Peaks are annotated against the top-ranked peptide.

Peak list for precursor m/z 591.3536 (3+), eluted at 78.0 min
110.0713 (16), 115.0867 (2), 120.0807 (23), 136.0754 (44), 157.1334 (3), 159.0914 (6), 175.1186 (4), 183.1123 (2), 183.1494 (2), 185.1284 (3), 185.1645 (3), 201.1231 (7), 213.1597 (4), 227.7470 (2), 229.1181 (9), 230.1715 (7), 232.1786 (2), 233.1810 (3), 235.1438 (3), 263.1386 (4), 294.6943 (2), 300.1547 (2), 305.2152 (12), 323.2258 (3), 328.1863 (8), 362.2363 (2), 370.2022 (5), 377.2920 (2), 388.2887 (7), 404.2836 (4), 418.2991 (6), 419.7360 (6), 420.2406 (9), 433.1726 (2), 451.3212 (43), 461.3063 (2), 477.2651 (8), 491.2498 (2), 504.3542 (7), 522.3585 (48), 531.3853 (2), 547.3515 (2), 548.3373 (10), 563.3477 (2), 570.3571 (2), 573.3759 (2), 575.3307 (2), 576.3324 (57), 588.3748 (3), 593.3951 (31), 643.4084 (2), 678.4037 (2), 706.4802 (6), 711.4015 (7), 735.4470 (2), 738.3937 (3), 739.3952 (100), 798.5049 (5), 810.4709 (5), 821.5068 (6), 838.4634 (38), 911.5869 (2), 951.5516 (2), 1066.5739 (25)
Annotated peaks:
ion	m/z
b4	739.3952
b3	576.3324
y2	522.3585
Y immonium	136.0754
y1	451.3212
b5	838.4634
y3	593.3951
b7	1066.5739
intact tag	305.2152
a3	548.3373
LD internal	229.1181
b1	420.2406
VLD internal	328.1863
b2	477.2651
LD-28 internal	201.1231
a4	711.4015
y5	821.5068
y4	706.4802
a5	810.4709
VY internal	263.1386
VL internal	213.1597
VL-28 internal	185.1645
LA internal	185.1284
VY-28 internal	235.1438
LA-28 internal	157.1334
YVLD internal	491.2498
b6	951.5516
DLA internal	300.1547
Candidate: (tmtpro)-DGVYVLDLAAK(tmtpro)
Conf.: near certain
Next best: none found
PTMs: a TMTpro tag on the N-terminus and a TMTpro tag on K11; Calculated monoisotopic mass: 1771.0377 Da; Error: +0.7 ppm; Intensity explained: 77%; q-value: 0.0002; Precursor neutral mass: 1771.039 Da; Order taken from the database: none

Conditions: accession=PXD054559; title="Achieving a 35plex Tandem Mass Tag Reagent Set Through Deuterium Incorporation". The sample was prepared from Homo sapiens. The sample: material: cells. The peptides result from digestion with trypsin. Fragmentation was done with HCD.